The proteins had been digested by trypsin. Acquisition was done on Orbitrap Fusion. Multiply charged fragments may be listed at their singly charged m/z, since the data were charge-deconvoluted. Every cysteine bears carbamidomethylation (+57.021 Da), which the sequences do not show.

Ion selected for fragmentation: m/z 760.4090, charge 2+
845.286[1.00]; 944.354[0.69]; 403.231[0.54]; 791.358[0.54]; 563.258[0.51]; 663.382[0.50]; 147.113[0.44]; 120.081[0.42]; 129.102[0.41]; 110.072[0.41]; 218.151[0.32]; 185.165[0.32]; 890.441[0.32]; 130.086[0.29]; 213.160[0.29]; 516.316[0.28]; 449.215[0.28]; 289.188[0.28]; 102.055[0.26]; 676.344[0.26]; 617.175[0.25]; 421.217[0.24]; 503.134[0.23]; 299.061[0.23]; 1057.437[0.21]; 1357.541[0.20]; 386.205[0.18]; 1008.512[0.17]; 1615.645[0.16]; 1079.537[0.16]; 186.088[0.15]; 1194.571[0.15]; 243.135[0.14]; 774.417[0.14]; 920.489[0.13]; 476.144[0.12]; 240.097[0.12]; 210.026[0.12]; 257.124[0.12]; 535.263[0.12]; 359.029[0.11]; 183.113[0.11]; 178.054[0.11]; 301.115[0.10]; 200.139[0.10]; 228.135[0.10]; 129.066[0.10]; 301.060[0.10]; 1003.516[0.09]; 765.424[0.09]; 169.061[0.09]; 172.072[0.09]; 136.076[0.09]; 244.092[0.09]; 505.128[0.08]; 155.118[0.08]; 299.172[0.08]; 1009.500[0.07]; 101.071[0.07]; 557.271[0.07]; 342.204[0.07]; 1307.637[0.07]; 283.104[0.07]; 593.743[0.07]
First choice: VLLDAGGEAVTAFTR
Conf.: probable, 90%
Runners-up: none
Mods: none
Precursor neutral mass: 1518.803 Da
Matched peaks: 102.055: immonium E, 120.081: immonium F, 185.165: a2, 213.160: b2, 765.424: y7, 1008.512: y10, 1079.537: y11, 1194.571: y12, 1307.637: y13